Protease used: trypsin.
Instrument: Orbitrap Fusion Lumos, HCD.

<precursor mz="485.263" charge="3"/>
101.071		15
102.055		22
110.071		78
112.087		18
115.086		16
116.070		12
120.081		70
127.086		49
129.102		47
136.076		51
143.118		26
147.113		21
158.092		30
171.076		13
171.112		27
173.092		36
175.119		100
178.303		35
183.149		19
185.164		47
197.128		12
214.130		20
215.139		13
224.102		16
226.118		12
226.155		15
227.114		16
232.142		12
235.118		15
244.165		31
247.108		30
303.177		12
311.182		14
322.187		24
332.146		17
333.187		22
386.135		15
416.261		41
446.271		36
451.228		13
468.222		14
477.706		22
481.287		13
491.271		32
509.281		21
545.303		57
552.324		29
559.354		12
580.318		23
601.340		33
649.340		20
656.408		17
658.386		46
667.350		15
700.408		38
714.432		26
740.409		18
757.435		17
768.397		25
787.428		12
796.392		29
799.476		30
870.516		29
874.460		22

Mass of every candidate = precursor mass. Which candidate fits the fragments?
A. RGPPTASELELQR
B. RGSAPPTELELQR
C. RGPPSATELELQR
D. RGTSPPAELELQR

Choice A (RGPPTASELELQR).

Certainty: 0.99
Peaks accounted for:
y1	175.119
y2	303.177
y3	416.261
y4	545.303
y5	658.386
y6	787.428
y7	874.460
y12++	649.340
b2	214.130
b3	311.182
b5	509.281
b6	580.318
b7	667.350
b8	796.392
y1-NH3	158.092
b5-H2O	491.271
a5	481.287
a6	552.324
a8	768.397
imm Q	101.071
imm E	102.055
imm R-NH3	112.087